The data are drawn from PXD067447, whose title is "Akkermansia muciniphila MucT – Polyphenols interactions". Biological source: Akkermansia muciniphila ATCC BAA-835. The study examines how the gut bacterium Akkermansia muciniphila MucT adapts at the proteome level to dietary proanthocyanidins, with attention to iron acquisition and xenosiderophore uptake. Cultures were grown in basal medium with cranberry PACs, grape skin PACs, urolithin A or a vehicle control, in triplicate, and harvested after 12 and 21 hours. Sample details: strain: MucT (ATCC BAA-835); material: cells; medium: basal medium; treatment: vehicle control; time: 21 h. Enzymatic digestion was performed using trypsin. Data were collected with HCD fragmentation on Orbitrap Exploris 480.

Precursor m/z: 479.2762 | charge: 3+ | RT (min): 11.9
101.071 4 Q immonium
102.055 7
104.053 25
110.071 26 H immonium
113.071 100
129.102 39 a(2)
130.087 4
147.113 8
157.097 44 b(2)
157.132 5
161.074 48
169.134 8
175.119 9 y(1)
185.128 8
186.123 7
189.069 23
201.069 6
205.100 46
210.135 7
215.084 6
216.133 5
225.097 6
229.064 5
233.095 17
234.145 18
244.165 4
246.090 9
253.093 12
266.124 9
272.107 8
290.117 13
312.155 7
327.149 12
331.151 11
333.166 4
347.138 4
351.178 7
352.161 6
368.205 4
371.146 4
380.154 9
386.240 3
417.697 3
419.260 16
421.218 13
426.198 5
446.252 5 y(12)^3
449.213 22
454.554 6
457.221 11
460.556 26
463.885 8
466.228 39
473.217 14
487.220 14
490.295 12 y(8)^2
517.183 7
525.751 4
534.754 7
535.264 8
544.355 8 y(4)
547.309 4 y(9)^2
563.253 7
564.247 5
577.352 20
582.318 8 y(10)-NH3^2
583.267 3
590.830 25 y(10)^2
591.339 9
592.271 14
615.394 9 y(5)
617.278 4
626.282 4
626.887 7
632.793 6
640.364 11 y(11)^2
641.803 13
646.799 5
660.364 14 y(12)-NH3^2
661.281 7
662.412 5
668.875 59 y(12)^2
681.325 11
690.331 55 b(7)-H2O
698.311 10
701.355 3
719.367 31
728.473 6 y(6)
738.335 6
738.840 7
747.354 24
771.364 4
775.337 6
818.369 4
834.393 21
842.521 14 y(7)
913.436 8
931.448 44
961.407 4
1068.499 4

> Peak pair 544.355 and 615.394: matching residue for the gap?
gap=71.039; residue=alanine (A); residue mass=71.037

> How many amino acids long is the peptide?
A total of 13 residues.

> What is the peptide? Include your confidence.
VGVSNHNLAQIKR
Confidence: 99%